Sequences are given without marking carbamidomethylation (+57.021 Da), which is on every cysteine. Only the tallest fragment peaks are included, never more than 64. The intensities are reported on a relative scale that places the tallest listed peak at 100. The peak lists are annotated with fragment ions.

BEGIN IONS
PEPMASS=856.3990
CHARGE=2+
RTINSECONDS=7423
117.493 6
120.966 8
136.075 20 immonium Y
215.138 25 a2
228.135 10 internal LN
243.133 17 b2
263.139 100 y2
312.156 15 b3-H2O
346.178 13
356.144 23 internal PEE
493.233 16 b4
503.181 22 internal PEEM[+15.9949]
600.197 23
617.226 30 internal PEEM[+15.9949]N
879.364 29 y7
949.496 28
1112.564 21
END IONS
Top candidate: ELSYLNLPEEM[+15.9949]NPF
Estimated confidence: probable, 85%
Other contenders: anything else, unlikely, 15%
Modified residues: oxidation on M11; Formula: C77H114N16O26S; Precursor error: +1.4 ppm; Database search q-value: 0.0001; Peptide ends: one end was not made by the enzyme; Order taken from the database: E1-L2, S3-Y4, L5-L7, P8-N12, P13-F14

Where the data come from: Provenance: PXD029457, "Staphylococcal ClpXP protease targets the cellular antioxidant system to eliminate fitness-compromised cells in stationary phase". Source organism: Staphylococcus aureus. Digested with trypsin. Measured on Orbitrap Fusion Lumos.